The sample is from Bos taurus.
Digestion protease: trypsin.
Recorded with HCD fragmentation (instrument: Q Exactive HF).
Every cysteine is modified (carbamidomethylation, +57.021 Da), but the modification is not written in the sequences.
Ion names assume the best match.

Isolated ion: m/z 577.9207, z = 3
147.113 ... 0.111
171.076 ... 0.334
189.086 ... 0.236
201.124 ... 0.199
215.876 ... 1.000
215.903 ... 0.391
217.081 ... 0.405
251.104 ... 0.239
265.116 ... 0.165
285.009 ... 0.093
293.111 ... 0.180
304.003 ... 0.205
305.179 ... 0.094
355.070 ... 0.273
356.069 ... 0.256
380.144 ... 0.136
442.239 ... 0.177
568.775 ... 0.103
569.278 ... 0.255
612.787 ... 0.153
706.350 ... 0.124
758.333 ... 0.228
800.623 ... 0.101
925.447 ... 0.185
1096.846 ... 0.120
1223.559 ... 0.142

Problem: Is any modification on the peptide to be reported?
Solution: No modifications to list.

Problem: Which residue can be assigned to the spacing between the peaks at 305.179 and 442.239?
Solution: The gap is 137.060, which matches histidine (H), residue mass 137.059.

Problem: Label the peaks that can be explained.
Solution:
m/z 147.113: y1
m/z 189.086: a2
m/z 217.081: b2
m/z 305.179: y3
m/z 380.144: b3
m/z 442.239: y4
m/z 706.350: y6
m/z 758.333: y14²⁺
m/z 1223.559: y12

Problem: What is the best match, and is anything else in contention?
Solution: TDYESTGSNATYHGTK
Conf.: 99%

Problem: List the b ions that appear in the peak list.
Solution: b2 and b3.